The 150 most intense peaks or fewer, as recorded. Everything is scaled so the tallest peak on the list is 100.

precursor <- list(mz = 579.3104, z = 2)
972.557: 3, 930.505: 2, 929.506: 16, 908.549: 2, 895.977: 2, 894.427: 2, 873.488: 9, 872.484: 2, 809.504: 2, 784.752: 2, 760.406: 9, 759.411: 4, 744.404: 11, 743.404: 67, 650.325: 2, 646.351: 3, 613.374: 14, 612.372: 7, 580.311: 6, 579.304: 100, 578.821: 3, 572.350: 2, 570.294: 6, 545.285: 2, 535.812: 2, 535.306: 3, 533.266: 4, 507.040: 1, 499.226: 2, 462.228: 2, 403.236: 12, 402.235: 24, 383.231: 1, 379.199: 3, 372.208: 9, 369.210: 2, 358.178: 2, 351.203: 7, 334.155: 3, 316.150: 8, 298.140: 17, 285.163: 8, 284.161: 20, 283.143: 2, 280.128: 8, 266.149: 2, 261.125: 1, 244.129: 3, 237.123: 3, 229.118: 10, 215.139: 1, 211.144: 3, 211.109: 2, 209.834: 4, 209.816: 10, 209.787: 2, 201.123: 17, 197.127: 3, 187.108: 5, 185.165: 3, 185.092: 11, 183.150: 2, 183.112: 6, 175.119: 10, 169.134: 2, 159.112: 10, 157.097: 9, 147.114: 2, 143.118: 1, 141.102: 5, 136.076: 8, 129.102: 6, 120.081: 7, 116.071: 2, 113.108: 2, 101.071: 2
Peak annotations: 175.119 y1+, 201.123 a2+, 211.109 b2-H2O+, 229.118 b2+, 266.149 int(SVP-H2O), 284.161 int(SVP), 285.163 int(SVP) isotope, 298.140 b3-H2O+, 316.150 b3+, 372.208 y7++, 383.231 int(VSVP), 462.228 y4+, 533.266 y5+, 646.351 y6+, 743.404 y7+, 744.404 y7+ isotope, 929.506 y9+, 930.505 y9+ isotope
Likeliest peptide: EVSVPLATGER (99%)
Modifications: none
Chemical formula: C49H84N14O18
Calculated mass: 1156.6088 Da
Share of listed intensity explained: 37%
Bond coverage: 7 of 10
Taxon: Liquorilactobacillus hordei
Order not fixed by the main ion series: E1-V2, T8-E10

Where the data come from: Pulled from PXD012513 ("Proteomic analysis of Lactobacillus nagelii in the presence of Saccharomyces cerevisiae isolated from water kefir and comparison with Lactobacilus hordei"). Sample conditions: organism: Liquorilactobacillus hordei; strain: TMW 1.1822; material: whole culture cells; treatment: none (single culture); time: 10 hour; medium: water kefir medium. Digestion of the proteins employed trypsin. MS/MS on Q Exactive HF, fragmentation by HCD.